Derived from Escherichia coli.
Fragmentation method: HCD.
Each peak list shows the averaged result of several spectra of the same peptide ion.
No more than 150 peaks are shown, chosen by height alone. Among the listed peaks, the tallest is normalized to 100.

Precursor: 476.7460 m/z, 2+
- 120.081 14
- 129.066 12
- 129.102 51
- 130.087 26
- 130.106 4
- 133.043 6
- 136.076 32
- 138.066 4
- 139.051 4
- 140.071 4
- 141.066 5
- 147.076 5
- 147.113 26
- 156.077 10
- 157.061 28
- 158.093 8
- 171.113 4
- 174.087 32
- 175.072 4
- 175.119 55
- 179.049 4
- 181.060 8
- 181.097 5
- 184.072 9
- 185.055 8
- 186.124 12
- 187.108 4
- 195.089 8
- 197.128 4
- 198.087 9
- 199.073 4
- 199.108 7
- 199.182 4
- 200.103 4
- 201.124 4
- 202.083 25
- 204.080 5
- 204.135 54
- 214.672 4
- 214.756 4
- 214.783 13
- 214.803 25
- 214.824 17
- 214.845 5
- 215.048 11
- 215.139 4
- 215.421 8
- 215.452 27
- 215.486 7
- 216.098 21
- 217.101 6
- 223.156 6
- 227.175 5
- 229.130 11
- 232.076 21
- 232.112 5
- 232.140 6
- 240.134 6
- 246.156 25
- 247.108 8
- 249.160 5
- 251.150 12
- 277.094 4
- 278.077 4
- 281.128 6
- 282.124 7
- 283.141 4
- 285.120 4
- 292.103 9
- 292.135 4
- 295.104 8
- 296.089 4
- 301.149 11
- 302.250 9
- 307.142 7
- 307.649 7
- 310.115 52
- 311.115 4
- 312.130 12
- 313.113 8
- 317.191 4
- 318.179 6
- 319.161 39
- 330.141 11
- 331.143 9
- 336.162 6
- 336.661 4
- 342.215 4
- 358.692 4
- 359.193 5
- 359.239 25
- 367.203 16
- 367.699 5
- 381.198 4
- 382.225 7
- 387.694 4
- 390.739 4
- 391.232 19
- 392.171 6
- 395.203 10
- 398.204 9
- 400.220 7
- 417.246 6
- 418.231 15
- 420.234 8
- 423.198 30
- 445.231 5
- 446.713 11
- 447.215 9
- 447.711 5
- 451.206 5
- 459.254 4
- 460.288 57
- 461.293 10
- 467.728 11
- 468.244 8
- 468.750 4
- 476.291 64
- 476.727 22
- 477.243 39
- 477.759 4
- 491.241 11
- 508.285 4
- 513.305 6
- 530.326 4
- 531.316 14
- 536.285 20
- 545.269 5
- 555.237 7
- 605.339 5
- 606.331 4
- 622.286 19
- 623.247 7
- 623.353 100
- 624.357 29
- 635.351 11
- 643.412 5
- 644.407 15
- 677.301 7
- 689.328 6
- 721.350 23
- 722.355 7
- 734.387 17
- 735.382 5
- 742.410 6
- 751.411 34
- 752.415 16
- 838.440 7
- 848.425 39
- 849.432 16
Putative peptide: NSQYTLAR
How sure: 0.99
Other contenders: nothing close
Chemical formula: C40H65N13O14
Intensity explained: 30%
Annotated peaks: 175.119: y1, 246.156: y2, 359.239: y3, 460.288: y4, 623.353: y5, 751.411: y6, 838.440: y7, 202.083: b2, 330.141: b3, 158.093: y1-NH3, 229.130: y2-NH3, 342.215: y3-NH3, 605.339: y5-H2O, 606.331: y5-NH3, 734.387: y6-NH3, 367.203: y6-H2O(2+), 367.699: y6-NH3(2+), 184.072: b2-H2O, 185.055: b2-NH3, 312.130: b3-H2O, 313.113: b3-NH3, 689.328: b6-H2O, 174.087: a2, 136.076: imm. Y, 461.293: y4 isotope, 624.357: y5 isotope, 735.382: y6-NH3 isotope, 752.415: y6 isotope